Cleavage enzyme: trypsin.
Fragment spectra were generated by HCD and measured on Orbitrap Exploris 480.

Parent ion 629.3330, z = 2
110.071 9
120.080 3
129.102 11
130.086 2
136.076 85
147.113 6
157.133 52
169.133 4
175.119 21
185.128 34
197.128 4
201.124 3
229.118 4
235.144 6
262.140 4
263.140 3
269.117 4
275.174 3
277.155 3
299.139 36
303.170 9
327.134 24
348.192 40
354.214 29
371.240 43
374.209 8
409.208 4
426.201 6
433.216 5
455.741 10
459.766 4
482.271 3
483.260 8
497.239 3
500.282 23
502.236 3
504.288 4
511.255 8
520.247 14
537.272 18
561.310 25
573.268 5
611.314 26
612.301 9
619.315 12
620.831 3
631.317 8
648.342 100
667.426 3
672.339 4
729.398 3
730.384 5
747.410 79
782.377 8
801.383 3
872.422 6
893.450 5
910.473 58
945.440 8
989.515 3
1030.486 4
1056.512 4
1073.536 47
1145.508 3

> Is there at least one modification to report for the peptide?
The answer is no.

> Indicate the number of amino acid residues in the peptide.
11 residues in total.

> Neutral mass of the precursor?
1256.651 Da, calculated as (m/z − 1.00728) × 2.

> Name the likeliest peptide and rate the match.
#1 AIYYVSGSNRK - almost certain

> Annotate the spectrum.
129.102 (y1-H2O+), 130.086 (y1-NH3+), 136.076 (imm. Y), 147.113 (y1+), 157.133 (a2+), 185.128 (b2+), 235.144 (int(YV-CO)), 263.140 (int(YV)), 277.155 (int(IY)), 299.139 (int(YY-CO)), 327.134 (int(YY)), 348.192 (b3+), 374.209 (y7++), 426.201 (int(YYV)), 455.741 (y8++), 483.260 (a4+), 504.288 (y4+), 511.255 (b4+), 537.272 (y9++), 561.310 (y5+), 631.317 (y6-NH3+), 648.342 (y6+), 729.398 (y7-H2O+), 730.384 (y7-NH3+), 747.410 (y7+), 893.450 (y8-NH3+), 910.473 (y8+), 1056.512 (y9-NH3+), 1073.536 (y9+)

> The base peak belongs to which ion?
m/z 648.342 is y6+: the last 6 residues (SGSNRK), charge 1+.